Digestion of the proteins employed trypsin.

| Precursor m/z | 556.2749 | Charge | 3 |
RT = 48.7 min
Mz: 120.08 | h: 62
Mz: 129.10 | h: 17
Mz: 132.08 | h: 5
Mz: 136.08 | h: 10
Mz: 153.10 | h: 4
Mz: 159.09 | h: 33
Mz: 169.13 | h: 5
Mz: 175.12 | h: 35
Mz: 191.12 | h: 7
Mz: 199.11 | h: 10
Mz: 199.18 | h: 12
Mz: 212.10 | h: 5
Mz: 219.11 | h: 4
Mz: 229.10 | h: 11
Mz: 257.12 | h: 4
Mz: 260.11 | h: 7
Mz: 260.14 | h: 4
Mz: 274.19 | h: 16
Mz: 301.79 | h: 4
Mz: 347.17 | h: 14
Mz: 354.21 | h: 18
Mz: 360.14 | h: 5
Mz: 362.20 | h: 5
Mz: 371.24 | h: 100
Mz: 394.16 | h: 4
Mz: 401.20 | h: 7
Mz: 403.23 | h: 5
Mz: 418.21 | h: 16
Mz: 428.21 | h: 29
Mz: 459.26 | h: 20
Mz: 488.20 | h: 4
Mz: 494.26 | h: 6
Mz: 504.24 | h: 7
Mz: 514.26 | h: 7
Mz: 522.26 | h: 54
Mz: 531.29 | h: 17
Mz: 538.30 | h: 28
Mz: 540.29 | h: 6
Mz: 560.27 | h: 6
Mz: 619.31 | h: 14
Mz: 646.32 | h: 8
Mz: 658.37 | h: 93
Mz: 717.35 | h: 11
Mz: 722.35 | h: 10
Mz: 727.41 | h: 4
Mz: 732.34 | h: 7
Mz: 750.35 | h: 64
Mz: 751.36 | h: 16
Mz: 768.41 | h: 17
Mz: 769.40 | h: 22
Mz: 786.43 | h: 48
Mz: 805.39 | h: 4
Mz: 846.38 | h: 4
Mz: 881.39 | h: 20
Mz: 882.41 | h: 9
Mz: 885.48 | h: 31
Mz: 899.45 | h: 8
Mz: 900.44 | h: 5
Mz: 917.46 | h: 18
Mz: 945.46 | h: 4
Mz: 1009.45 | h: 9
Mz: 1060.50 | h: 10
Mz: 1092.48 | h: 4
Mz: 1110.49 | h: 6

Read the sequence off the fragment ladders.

Neutral precursor mass: 1665.803 Da, from m/z 556.2749 at charge 3+.

The y-ion series, read from the C-terminus, with a start of 19.018 (water plus a proton):
y1 175.12: +156.10 = R
y2 274.19: +99.07 = V
y3 371.24: +97.05 = P
y5 658.37: +287.13 = a gap, perhaps M + R, or T + W
y6 786.43: +128.06 = Q
y7 917.46: +131.03 = M
From the final y ion to the whole peptide (MH+): 749.35 = an open gap

b series, read from the N-terminus, starting from a proton (1.007):
b(n) 522.26: +521.25 = an open gap
b(n) 619.31: +97.05 = P
b(n) 750.35: +131.04 = M
b(n) 881.39: +131.04 = M
b(n) 1009.45: +128.06 = Q
b(n) 1110.49: +101.04 = T

Between the cleavages of b 1110.49 and y 371.24, by the precursor mass: 186.09 = W

Sequence with mass gaps: <gap 521.25>PMMQTWPVR.

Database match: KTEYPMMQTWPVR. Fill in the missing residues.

The gap of 521.25 is KTEY, calculated 521.249.
Calculated mass 1665.801 Da; observed 1665.803 Da.

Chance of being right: 0.99
Annotated peaks: 175.12 y1, 274.19 y2, 371.24 y3, 658.37 y5, 786.43 y6, 917.46 y7, 522.26 b4, 619.31 b5, 750.35 b6, 881.39 b7, 1009.45 b8, 1110.49 b9, 354.21 y3-NH3, 540.29 y4-NH3, 768.41 y6-H2O, 769.40 y6-NH3, 899.45 y7-H2O, 900.44 y7-NH3, 504.24 b4-H2O, 732.34 b6-H2O, 1092.48 b9-H2O, 494.26 a4, 722.35 a6, 229.10 internal-PM, 260.11 internal-MQ, 360.14 internal-PMM, 394.16 internal-TEY, 488.20 internal-PMMQ, 136.08 imm(Y), 159.09 imm(W)